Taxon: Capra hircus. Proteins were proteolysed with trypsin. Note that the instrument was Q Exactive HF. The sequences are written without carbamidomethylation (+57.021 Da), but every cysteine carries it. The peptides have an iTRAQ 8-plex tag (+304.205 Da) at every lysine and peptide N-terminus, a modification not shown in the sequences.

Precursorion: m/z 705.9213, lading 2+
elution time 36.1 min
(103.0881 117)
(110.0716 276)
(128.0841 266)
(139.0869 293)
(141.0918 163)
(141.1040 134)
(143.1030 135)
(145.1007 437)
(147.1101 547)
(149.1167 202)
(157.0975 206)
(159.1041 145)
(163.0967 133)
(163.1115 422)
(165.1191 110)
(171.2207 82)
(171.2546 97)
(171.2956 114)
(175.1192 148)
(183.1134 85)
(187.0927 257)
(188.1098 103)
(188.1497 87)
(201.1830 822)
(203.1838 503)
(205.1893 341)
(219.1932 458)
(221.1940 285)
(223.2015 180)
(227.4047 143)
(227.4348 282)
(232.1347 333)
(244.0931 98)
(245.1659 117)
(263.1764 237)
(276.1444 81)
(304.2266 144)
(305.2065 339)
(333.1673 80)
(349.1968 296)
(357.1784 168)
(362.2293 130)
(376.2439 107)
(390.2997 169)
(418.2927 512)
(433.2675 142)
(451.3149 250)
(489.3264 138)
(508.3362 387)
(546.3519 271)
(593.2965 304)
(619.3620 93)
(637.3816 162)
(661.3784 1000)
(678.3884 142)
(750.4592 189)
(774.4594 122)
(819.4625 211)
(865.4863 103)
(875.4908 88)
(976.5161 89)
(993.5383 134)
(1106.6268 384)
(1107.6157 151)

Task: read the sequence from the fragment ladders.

With a charge of 2+, the precursor at m/z 705.9213 amounts to 1409.828 Da as a neutral molecule.

y fragments, read from the C-terminus, starting with one water and one proton (19.018):
y1 451.3149: +432.2971 = K(+304.21)
y2 508.3362: +57.0213 = G
y3 637.3816: +129.0454 = E
y4 750.4592: +113.0776 = L/I
y5 865.4863: +115.0271 = D
y6 993.5383: +128.0520 = Q
Interval from the last y ion to the full peptide (MH+): 417.30 = L/I with the terminal +304.21

The b series goes from the N-terminus, and its starting value is a proton (1.007):
b1 418.2927: +417.2854 = L/I with the terminal +304.21
b2 546.3519: +128.0592 = Q
b3 661.3784: +115.0265 = D
b4 774.4594: +113.0810 = L/I
Last b ion to whole peptide (MH+, less water): 618.37 = a gap that may be K(+304.21) + W (this step gives no order)

Answer: the peptide is LQDIEGK, with calculated mass 1409.834 Da. These steps cannot tell L from I.

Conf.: 0.99
Fragment matches: 451.3149 y1 +K | 508.3362 y2 +G | 637.3816 y3 +E | 750.4592 y4 +I | 865.4863 y5 +D | 993.5383 y6 +Q | 418.2927 b1 +L | 546.3519 b2 +Q | 661.3784 b3 +D | 774.4594 b4 +I | 619.3620 y3-H2O | 976.5161 y6-NH3 | 390.2997 a1